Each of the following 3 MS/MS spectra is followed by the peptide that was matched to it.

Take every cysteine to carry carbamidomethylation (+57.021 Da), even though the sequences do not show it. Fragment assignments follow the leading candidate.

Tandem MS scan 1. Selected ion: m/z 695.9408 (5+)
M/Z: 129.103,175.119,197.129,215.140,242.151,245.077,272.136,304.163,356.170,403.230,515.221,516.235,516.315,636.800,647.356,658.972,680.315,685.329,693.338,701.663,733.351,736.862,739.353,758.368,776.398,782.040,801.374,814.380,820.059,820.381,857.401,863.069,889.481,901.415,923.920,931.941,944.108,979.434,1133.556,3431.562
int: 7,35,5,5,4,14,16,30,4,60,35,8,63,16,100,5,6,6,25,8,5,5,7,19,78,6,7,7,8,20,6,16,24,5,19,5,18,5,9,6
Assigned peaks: 175.119 is y1; 242.151 is int(QL); 245.077 is int(ED); 272.136 is b2; 304.163 is y2; 403.230 is y3; 515.221 is b5; 516.315 is y4; 636.800 is b11²⁺; 647.356 is y5; 693.338 is b12²⁺; 736.862 is b13²⁺; 776.398 is y6; 801.374 is b14²⁺; 820.059 is b21³⁺; 863.069 is b22³⁺; 889.481 is y7; 1133.556 is y9
Peptide matches:
* RDAGDKDKEQELSEEDKQLQDELEMLVER, probable, 90%
Precursor neutral mass: 3474.668 Da

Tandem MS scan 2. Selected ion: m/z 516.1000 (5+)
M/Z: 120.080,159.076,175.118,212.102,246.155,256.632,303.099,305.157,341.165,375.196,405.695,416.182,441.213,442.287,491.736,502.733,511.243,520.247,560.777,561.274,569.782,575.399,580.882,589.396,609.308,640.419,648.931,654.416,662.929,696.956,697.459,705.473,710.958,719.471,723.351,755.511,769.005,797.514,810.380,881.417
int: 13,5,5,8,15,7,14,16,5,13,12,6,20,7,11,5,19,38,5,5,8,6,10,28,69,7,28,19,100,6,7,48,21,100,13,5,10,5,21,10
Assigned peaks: 120.080 is immonium F; 159.076 is int(GT); 175.118 is y1; 212.102 is int(NP); 246.155 is y2; 256.632 is y4²⁺; 305.157 is y5²⁺; 375.196 is y3; 405.695 is y7²⁺; 441.213 is y8²⁺; 442.287 is b11³⁺; 491.736 is y9²⁺; 511.243 is y10-H2O²⁺; 520.247 is y10²⁺; 560.777 is y11-H2O²⁺; 561.274 is y11-H2O²⁺ isotope; 569.782 is y11²⁺; 580.882 is b10-NH3²⁺; 589.396 is b10²⁺; 609.308 is y5; 654.416 is b11-NH3²⁺; 662.929 is b11²⁺; 710.958 is b12-NH3²⁺; 719.471 is b12²⁺; 723.351 is y6; 769.005 is b13²⁺; 797.514 is b14²⁺; 810.380 is y7; 881.417 is y8
Peptide matches:
* KVRGLQLRLLFLVGTASNPHEAR at M+1, probable, 90%
Precursor neutral mass: 2575.464 Da (M+1 peak)

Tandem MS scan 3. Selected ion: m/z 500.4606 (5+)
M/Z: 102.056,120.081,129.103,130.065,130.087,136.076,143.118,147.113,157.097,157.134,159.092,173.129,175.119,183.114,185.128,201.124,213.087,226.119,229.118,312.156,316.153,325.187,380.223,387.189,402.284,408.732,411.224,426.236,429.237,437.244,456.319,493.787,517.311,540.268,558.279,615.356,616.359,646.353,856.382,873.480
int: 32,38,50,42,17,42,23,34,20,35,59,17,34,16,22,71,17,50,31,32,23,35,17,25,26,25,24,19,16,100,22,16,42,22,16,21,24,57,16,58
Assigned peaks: 102.056 is a1; 159.092 is immonium W; 173.129 is int(TV-CO); 175.119 is y1; 183.114 is int(TV-H2O); 201.124 is int(TV); 213.087 is b2-H2O; 226.119 is int(PQ); 229.118 is int(VE); 312.156 is b3-H2O; 325.187 is int(VPQ); 380.223 is y6²⁺; 402.284 is y3; 408.732 is y7²⁺; 411.224 is b4-H2O; 426.236 is int(PQVT); 429.237 is b4; 437.244 is y8²⁺; 493.787 is y9²⁺; 517.311 is y4; 540.268 is b5-H2O; 558.279 is b5; 646.353 is y5; 873.480 is y8
Peptide matches:
* ETVVEVPQVTWEDIGGLEDVKR, probable, 90%
Precursor neutral mass: 2497.267 Da

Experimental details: Organism: Homo sapiens. The protease used was trypsin. Ions fragmented via HCD.